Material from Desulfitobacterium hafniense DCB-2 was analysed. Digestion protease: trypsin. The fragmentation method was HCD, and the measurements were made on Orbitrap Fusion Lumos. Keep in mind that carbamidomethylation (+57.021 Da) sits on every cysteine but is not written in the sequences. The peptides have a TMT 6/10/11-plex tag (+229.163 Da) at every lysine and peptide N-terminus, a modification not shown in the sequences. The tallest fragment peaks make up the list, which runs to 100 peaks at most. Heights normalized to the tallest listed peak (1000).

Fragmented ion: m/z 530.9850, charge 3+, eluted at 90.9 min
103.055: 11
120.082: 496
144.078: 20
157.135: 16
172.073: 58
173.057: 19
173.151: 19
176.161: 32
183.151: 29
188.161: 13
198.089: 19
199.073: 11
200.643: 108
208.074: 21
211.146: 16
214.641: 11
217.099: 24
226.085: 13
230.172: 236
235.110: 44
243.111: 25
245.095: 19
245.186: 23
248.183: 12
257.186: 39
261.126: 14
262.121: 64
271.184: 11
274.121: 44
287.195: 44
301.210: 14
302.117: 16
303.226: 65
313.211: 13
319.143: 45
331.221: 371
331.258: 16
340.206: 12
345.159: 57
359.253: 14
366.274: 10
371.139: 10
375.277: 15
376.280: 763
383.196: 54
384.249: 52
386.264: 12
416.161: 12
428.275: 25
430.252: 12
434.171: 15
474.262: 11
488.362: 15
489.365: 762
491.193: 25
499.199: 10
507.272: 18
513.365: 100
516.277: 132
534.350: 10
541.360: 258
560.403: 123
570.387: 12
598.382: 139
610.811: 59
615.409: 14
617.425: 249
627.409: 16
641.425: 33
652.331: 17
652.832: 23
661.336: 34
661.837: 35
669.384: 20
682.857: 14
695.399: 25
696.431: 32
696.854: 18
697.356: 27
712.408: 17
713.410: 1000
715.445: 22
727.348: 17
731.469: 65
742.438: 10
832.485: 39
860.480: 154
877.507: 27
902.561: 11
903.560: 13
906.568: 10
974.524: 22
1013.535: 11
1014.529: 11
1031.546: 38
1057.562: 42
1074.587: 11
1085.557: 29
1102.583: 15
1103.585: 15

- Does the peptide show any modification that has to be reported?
  Modifications to report: none.

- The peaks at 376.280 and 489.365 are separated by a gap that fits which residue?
  The separation is 113.085, consistent with leucine or isoleucine (L/I) at residue mass 113.084.

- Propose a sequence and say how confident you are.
    TPIGDFNGALK (99%)

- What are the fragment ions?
  713.410 b5, 376.280 y1, 489.365 y2, 120.082 imm(F), 331.221 b1, 541.360 b3, 617.425 y4, 230.172 whole tag, 860.480 b6, 598.382 b4, 560.403 y3, 513.365 a3, 303.226 a1, 731.469 y5, 262.121 int(FN), 172.073 int(NG), 383.196 int(PIGD), 319.143 int(FNG), 832.485 a6, 1031.546 b8, 1085.557 b9-NH3, 183.151 int(PI-CO), 243.111 int(NGA), 428.275 b2, 695.399 b5-H2O, 245.186 y2++, 974.524 b7, 144.078 int(NG-CO), 173.057 int(GD), 211.146 int(PI), 1103.585 b9 iso1, 1102.583 b9, 434.171 int(GDFN), 359.253 y1-NH3, 570.387 a4, 1014.529 b8-NH3, 1013.535 b8-H2O, 1074.587 a9